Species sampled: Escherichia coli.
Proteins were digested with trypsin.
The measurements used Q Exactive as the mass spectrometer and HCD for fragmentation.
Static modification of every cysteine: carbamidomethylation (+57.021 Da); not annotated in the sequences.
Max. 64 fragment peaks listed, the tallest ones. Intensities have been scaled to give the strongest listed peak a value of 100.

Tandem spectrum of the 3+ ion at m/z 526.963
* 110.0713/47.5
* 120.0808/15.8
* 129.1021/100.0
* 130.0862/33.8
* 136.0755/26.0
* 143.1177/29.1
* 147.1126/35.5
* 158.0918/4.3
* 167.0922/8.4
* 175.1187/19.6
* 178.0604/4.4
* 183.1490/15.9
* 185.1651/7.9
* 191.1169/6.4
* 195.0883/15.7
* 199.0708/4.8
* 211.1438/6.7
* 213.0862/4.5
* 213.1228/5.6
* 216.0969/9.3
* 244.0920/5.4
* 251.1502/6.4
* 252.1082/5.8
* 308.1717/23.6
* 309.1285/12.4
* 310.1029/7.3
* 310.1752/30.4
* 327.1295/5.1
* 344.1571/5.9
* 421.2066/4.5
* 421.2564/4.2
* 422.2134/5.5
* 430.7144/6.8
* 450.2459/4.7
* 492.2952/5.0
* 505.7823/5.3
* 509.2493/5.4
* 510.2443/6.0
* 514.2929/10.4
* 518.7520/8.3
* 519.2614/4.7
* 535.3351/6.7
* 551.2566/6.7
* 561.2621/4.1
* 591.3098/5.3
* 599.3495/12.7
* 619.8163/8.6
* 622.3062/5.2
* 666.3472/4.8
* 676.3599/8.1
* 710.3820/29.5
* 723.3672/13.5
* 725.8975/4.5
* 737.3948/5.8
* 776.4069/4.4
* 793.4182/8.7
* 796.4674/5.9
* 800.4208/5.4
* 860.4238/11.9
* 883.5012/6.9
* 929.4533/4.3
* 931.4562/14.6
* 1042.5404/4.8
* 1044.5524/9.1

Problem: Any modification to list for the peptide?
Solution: No, none.

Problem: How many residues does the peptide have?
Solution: 14 residues long.

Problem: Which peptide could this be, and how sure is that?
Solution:
1. KVIGHLAHGNLEYK (99%)

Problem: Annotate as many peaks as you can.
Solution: immonium H = 110.0713 | y1-H2O = 129.1021 | y1-NH3 = 130.0862 | immonium Y = 136.0755 | y1 = 147.1126 | b2-NH3 = 211.1438 | int. IGH = 308.1717 | int. HGN = 309.1285 | y2 = 310.1752 | y3-H2O = 421.2066 | int. IGHL = 421.2564 | int. HGNL = 422.2134 | y7++ = 430.7144 | b10-NH3++ = 505.7823 | b10++ = 514.2929 | b5 = 535.3351 | y10++ = 591.3098 | y11++ = 619.8163 | y5 = 666.3472 | y12++ = 676.3599 | y6 = 723.3672 | y13++ = 725.8975 | y7 = 860.4238 | y8 = 931.4562 | y9 = 1044.5524

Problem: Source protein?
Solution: ATP synthase gamma chain (atpG, P0ABA8), residues 51 to 64.

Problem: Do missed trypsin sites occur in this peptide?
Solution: Yes; the enzyme missed 1, after K1.